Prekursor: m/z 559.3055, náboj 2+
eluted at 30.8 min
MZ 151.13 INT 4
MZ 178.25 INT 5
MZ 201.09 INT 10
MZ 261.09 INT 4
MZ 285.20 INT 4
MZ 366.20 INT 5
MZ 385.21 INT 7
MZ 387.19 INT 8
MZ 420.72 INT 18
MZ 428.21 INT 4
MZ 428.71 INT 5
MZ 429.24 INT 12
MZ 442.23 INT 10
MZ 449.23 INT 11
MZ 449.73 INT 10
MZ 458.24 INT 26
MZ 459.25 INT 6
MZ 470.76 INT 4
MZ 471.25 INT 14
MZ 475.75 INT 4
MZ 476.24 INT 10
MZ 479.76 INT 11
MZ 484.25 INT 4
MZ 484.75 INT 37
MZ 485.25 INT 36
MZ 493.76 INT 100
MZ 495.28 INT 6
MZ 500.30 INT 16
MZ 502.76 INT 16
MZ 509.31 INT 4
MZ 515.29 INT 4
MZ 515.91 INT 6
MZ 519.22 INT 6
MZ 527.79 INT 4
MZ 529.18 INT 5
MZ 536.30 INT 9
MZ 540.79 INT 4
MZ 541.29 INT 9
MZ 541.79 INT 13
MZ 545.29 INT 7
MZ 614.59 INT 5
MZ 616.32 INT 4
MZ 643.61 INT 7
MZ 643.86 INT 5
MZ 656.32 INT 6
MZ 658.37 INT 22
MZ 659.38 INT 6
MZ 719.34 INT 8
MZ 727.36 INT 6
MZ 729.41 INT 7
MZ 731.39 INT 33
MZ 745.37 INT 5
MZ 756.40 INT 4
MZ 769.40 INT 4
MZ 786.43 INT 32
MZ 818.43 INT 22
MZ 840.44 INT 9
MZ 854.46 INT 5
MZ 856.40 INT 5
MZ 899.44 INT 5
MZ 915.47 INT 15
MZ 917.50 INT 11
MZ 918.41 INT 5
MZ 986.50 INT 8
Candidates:
- KRMEIQEAI, probability 0.99
Mods: none; Elemental formula: C47H84N14O15S; Monoisotopic mass: 1116.5961 Da; Share of listed intensity explained: 48%; Protein match: SWI/SNF-related matrix-associated actin-dependent regulator of chromatin subfamily D member 2 (SMARCD2, Q92925); Protein positions: 176-184
Peak identities:
MZ 151.13 INT 4 = ?
MZ 178.25 INT 5 = ?
MZ 201.09 INT 10 = internal EA
MZ 261.09 INT 4 = internal ME
MZ 285.20 INT 4 = b2
MZ 366.20 INT 5 = ?
MZ 385.21 INT 7 = b6-NH3^2+
MZ 387.19 INT 8 = ?
MZ 420.72 INT 18 = ?
MZ 428.21 INT 4 = ?
MZ 428.71 INT 5 = ?
MZ 429.24 INT 12 = ?
MZ 442.23 INT 10 = y4-H2O
MZ 449.23 INT 11 = b7-H2O^2+
MZ 449.73 INT 10 = b7-NH3^2+
MZ 458.24 INT 26 = b7^2+
MZ 459.25 INT 6 = ?
MZ 470.76 INT 4 = ?
MZ 471.25 INT 14 = ?
MZ 475.75 INT 4 = ?
MZ 476.24 INT 10 = ?
MZ 479.76 INT 11 = ?
MZ 484.25 INT 4 = ?
MZ 484.75 INT 37 = b8-H2O^2+
MZ 485.25 INT 36 = b8-NH3^2+
MZ 493.76 INT 100 = b8^2+
MZ 495.28 INT 6 = ?
MZ 500.30 INT 16 = ?
MZ 502.76 INT 16 = ?
MZ 509.31 INT 4 = ?
MZ 515.29 INT 4 = ?
MZ 515.91 INT 6 = ?
MZ 519.22 INT 6 = ?
MZ 527.79 INT 4 = ?
MZ 529.18 INT 5 = ?
MZ 536.30 INT 9 = ?
MZ 540.79 INT 4 = ?
MZ 541.29 INT 9 = ?
MZ 541.79 INT 13 = ?
MZ 545.29 INT 7 = b4
MZ 614.59 INT 5 = ?
MZ 616.32 INT 4 = ?
MZ 643.61 INT 7 = ?
MZ 643.86 INT 5 = ?
MZ 656.32 INT 6 = ?
MZ 658.37 INT 22 = b5
MZ 659.38 INT 6 = ?
MZ 719.34 INT 8 = ?
MZ 727.36 INT 6 = ?
MZ 729.41 INT 7 = ?
MZ 731.39 INT 33 = ?
MZ 745.37 INT 5 = ?
MZ 756.40 INT 4 = ?
MZ 769.40 INT 4 = b6-NH3
MZ 786.43 INT 32 = b6
MZ 818.43 INT 22 = ?
MZ 840.44 INT 9 = ?
MZ 854.46 INT 5 = ?
MZ 856.40 INT 5 = ?
MZ 899.44 INT 5 = ?
MZ 915.47 INT 15 = b7
MZ 917.50 INT 11 = ?
MZ 918.41 INT 5 = ?
MZ 986.50 INT 8 = b8

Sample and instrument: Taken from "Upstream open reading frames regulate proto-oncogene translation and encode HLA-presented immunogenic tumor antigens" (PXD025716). Taxonomy: Homo sapiens. Sample details: material: CD34-enriched hematopoietic progenitor cells from mobilized blood; clinical group: benign (no hematological malignancy); extract: HLA class I peptides (W6/32 immunoaffinity); method: nano-LC-MS/MS, Orbitrap Fusion Lumos, CID, positive. Keep in mind that nobody digested this sample with a protease before measuring it. Acquired with CID fragmentation.